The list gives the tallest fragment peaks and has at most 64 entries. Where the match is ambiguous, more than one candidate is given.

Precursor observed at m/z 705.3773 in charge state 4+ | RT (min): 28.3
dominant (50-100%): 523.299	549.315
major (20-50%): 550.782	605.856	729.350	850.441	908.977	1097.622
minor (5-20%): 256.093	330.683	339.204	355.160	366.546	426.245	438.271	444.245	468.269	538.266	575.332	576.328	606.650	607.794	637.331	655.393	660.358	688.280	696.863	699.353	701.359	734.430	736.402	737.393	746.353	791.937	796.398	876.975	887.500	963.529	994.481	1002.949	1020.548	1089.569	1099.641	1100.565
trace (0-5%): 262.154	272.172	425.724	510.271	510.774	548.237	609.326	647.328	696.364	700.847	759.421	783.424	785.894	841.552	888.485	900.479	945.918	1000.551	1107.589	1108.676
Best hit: LDTAHVVNLGSEDGTVIPLGAVHPPPGR - 99%
Theoretical neutral mass: 2817.4773 Da
Error: +1.0 ppm
Bond coverage: 17 of 27
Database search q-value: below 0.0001
Taxon: Myxococcus xanthus
Precursor neutral mass: 2817.480 Da
Stretches of unproven order: L1-H5, G14-T15, P18-L19, G20-A21, P25-R28
Peak assignments:
mz,ion
262.154,y5 2+
330.683,y6 2+
339.204,int. PLGA
366.546,y11 3+
425.724,b8 2+
426.245,y4
438.271,int. PLGAV
444.245,y9 2+
510.271,a5
510.774,b10 2+
523.299,y5
538.266,b5
549.315,y11 2+
575.332,int. PLGAVH
605.856,y12 2+
637.331,b6
655.393,y13 2+
660.358,y6
734.430,y15 2+
736.402,b7
746.353,b15-H2O 2+
759.421,y7
783.424,y16-NH3 2+
791.937,y16 2+
850.441,b8
963.529,b9
1020.548,b10
1089.569,b11-H2O
1097.622,y11
1107.589,b11

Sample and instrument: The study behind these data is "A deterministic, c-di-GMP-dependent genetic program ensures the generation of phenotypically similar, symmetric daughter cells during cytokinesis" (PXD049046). The material is from Myxococcus xanthus. Sample details: material: cells; treatment: biotin 100 µM and cephalexin 35 µg/ml; time: 4 h; medium: 1% CTT liquid medium; extract: streptavidin enrichment of biotinylated proteins, on-bead tryptic digest. Digestion: trypsin. MS2 spectra: HCD, acquired on Orbitrap Exploris 480.